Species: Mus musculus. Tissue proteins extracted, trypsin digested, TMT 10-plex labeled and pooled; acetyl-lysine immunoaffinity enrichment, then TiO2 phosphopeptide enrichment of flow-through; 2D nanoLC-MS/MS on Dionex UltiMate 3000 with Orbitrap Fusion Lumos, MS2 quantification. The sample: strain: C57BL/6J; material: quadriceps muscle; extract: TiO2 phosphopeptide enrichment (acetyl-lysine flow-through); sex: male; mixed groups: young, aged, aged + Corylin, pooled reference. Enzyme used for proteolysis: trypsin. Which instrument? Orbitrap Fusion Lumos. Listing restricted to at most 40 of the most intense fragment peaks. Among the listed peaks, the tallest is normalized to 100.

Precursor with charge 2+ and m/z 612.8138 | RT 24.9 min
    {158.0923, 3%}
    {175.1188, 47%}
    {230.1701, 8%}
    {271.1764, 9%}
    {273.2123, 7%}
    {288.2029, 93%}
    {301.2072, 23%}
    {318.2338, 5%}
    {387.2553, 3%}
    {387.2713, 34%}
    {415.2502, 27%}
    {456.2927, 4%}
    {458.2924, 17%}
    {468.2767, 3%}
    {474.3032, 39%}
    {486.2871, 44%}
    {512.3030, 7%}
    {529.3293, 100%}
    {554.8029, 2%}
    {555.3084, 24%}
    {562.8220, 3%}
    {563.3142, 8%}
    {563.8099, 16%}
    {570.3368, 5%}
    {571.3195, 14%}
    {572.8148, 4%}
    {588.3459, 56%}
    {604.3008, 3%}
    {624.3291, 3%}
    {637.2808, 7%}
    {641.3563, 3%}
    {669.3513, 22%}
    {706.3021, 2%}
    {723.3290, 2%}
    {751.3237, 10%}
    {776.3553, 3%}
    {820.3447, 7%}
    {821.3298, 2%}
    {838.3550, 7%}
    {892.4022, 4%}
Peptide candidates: {"(tmt)-ANAC(triox)NSVIR": 0.90}
PTMs: a TMT 6/10/11-plex tag on the N-terminus and trioxidation on C4 | Theoretical neutral mass: 1223.6131 Da | Matched intensity: 70% | Cleavages seen: 8 of 8 | Protein: Sarcoplasmic/endoplasmic reticulum calcium ATPase 1 (Atp2a1, Q8R429)
Peak annotations:
m/z 288.2029: y2
m/z 588.3459: y5
m/z 175.1188: y1
m/z 486.2871: b3
m/z 474.3032: y4
m/z 387.2713: y3
m/z 415.2502: b2
m/z 301.2072: b1
m/z 458.2924: a3
m/z 571.3195: y5-NH3
m/z 751.3237: b5
m/z 271.1764: y2-NH3
m/z 230.1701: intact tag
m/z 637.2808: b4
m/z 838.3550: b6
m/z 820.3447: b6-H2O
m/z 273.2123: a1
m/z 570.3368: y5-H2O
m/z 456.2927: y4-H2O
m/z 604.3008: parent-NH3^2
m/z 158.0923: y1-NH3
m/z 468.2767: b3-H2O
m/z 387.2553: a2
m/z 723.3290: a5
m/z 821.3298: b6-NH3